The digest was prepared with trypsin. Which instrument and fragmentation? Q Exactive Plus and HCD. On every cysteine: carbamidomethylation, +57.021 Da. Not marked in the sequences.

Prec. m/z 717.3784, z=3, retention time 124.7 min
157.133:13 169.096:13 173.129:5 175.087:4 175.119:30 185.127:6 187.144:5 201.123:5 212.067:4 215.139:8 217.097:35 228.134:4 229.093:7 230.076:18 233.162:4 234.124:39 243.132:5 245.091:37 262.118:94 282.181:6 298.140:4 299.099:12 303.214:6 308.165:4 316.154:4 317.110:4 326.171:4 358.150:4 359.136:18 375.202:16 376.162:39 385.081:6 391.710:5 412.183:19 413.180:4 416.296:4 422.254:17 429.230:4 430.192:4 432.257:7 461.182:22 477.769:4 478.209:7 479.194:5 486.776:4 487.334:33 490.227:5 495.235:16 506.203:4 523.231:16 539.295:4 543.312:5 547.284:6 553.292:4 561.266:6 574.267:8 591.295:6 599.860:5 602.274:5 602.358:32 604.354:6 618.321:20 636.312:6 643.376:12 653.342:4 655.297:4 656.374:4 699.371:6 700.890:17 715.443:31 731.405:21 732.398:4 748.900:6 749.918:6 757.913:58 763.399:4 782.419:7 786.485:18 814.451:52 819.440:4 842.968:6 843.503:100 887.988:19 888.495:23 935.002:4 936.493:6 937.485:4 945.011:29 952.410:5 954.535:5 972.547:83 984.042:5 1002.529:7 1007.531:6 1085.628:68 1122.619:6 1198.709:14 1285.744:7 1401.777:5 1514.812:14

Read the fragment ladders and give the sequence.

Neutral precursor mass: 2149.113 Da, from m/z 717.3784 at charge 3+.

Start at 19.018 (water plus a proton) and follow the y series from the C-terminus:
y1 175.119: +156.101 = R
y2 303.214: +128.095 = K
y3 416.296: +113.082 = L/I
y4 487.334: +71.038 = A
y5 602.358: +115.024 = D
y6 715.443: +113.085 = L/I
y7 786.485: +71.042 = A
y8 843.503: +57.018 = G
y9 972.547: +129.044 = E
y10 1085.628: +113.081 = L/I
y11 1198.709: +113.081 = L/I
y12 1285.744: +87.035 = S
y14 1514.812: +229.068 = a gap that could be D + N
MH+ - last y ion: 635.31 = a gap that this step does not resolve

b series, read from the N-terminus, beginning at a proton (1.007):
b2 262.118: +261.111 = a gap that could be F + N
b3 376.162: +114.044 = N
b4 523.231: +147.069 = F
b5 636.312: +113.081 = L/I
b? 952.410: +316.098 = a gap that this step does not resolve

Putting the steps together: [261.111]NFL[229.068]SLLEGALDALKR. This is not a full sequence. Read L as L or I.

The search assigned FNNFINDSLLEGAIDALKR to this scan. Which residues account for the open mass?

Gap 261.111 -> FN (261.111)
Gap 229.068 -> ND (229.070)
The whole peptide comes to 2149.117 Da, against 2149.113 measured.

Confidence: very strong, 99%
Assigned peaks:
mz,ion
175.119,y1
303.214,y2
416.296,y3
487.334,y4
602.358,y5
715.443,y6
786.485,y7
843.503,y8
422.254,y8(2+)
972.547,y9
486.776,y9(2+)
1085.628,y10
543.312,y10(2+)
1198.709,y11
599.860,y11(2+)
1285.744,y12
643.376,y12(2+)
700.890,y13(2+)
1514.812,y14
757.913,y14(2+)
814.451,y15(2+)
887.988,y16(2+)
945.011,y17(2+)
262.118,b2
376.162,b3
523.231,b4
636.312,b5
952.410,b8
954.535,y9-H2O
477.769,y9-H2O(2+)
748.900,y14-H2O(2+)
936.493,y17-NH3(2+)
245.091,b2-NH3
358.150,b3-H2O
359.136,b3-NH3
506.203,b4-NH3
234.124,a2
495.235,a4
157.133,internal AI-CO
173.129,internal SL-CO
185.127,internal AI
201.123,internal SL
215.139,internal LE-CO
228.134,internal IN
229.093,internal NN
230.076,internal ND
243.132,internal LE
299.099,internal NDS-H2O
317.110,internal NDS
375.202,internal NFI
430.192,internal INDS
490.227,internal FIND
888.495,y16(2+) M+1